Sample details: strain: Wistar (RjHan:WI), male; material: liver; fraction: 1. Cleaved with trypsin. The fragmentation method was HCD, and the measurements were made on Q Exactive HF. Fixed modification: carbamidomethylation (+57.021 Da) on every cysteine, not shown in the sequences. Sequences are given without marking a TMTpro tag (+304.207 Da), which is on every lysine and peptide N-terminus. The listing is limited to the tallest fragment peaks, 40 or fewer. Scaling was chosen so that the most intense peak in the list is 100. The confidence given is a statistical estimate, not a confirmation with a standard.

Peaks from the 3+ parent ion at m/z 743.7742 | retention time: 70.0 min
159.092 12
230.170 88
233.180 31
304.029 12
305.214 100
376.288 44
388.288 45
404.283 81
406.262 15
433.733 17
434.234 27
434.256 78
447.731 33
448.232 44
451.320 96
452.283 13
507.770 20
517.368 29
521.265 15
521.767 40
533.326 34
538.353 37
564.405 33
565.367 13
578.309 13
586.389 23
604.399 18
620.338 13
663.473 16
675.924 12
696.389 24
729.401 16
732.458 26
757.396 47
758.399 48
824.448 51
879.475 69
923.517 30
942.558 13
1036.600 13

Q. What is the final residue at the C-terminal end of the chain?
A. K (lysine).

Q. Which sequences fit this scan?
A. VLSQWKPEDSK
Confidence: 99%
Close rivals: none in contention

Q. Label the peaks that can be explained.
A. 159.092 -> Imm-W; 305.214 -> intact tag; 376.288 -> a1; 404.283 -> b1; 451.320 -> y1; 517.368 -> b2; 538.353 -> y2; 586.389 -> b3-H2O; 604.399 -> b3; 675.924 -> b6²⁺; 732.458 -> b4; 879.475 -> y5